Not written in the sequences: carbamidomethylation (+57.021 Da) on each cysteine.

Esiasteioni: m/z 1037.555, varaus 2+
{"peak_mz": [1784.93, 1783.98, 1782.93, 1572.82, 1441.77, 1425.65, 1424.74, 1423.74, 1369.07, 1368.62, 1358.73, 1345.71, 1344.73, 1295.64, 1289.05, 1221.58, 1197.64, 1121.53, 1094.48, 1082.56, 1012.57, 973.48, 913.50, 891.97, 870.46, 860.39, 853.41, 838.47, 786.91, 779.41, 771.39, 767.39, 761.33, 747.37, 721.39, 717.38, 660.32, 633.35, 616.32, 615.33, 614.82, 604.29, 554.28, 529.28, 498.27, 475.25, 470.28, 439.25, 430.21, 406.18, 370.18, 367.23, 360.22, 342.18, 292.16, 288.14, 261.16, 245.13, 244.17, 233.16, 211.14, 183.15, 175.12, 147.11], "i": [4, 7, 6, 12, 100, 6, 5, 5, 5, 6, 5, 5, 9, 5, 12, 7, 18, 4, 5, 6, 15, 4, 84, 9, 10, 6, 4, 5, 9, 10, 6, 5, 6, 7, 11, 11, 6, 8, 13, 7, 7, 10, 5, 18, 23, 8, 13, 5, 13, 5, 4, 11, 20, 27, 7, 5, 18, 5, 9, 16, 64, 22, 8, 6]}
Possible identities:
#1 YKPLMPFGQVPVIEDGGVK (prob. 0.99)
Molecular formula: C97H152N22O26S
Calculated mass: 2073.0969 Da
Matched intensity: 70%
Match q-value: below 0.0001
Observed mass: 2073.095 Da
Order not fixed by the main ion series: Y1-K2, P3-L4, G8-Q9, P11-V12, G16-V18
Fragment annotation: y14 1441.77; y9 913.50; int. PL 211.14; int. PLM 342.18; y10-NH3 2+ 498.27; int. PL-CO 183.15; y4 360.22; int. PFGQV 529.28; y12 1197.64; y10 1012.57; int. PFGQ 430.21; b5-NH3 616.32; int. KPLM 470.28; y15 1572.82; y7 717.38; y14 2+ 721.39; y6 604.29; y13 1344.73; y17 2+ 891.97; y15 2+ 786.91; y5 475.25; b5 633.35; b2 292.16; b5-H2O 615.33; y17 1782.93; y1 147.11; y14-NH3 1424.74; int. PVIED 554.28; y14-H2O 1423.74; int. PF 245.13

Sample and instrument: Sample from Dreissena polymorpha. The proteins underwent trypsin digestion. Acquired on Q Exactive HF.